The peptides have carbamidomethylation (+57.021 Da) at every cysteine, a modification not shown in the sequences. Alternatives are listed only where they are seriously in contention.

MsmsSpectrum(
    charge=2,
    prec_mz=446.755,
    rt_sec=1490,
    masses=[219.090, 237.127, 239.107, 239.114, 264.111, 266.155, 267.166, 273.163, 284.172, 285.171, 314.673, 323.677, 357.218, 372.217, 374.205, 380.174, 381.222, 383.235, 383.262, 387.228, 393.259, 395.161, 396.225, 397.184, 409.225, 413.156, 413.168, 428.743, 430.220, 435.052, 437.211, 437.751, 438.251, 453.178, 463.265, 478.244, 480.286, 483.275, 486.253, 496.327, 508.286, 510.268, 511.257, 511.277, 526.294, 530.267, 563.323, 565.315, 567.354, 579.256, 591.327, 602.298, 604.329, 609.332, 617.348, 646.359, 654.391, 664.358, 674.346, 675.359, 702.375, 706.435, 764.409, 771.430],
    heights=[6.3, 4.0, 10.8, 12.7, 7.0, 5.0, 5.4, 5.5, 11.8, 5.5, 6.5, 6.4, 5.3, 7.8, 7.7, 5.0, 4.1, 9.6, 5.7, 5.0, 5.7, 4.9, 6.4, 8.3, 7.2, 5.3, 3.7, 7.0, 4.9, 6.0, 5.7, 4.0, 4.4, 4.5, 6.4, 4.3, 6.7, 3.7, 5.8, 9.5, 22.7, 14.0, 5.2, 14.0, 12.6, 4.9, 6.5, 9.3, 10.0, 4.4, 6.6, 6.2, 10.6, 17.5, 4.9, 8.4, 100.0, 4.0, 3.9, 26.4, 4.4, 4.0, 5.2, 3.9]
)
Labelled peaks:
mz,ion
284.172,y2 +HK
383.235,y3 +V
496.327,y4 +L
567.354,y5 +A
654.391,y6 +S
396.225,y7²⁺ +H
239.114,b2 +TH
397.184,b4 +SA
510.268,b5 +L
609.332,b6 +V
387.228,y7-H2O²⁺
591.327,b6-H2O
437.751,p-H2O²⁺
438.251,p-H2O²⁺ iso1
Best match: THSALVHK
Estimated confidence: 99%
Elemental formula: C39H65N13O11
Theoretical neutral mass: 891.4926 Da
Cleavages seen: 6 of 7
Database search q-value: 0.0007
Source protein: Large ribosomal subunit protein bL35 (rpmI, A5FP03)
Protein positions: 45-52
Taxon: Flavobacterium johnsoniae
Observed mass: 891.495 Da
Peptide ends: one end was not made by the enzyme
Order not fixed by the main ion series: H7-K8

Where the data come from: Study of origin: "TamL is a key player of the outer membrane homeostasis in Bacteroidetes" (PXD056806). The origin of the sample is Flavobacterium johnsoniae. Outer membrane or OMV proteins digested by FASP with trypsin; nanoLC (C18 Aurora 25 cm, 60 min gradient) on timsTOF Pro with DDA-PASEF. Conditions of this sample: medium: CYE medium. Enzyme used for proteolysis: trypsin. Acquisition instrument: timsTOF Pro.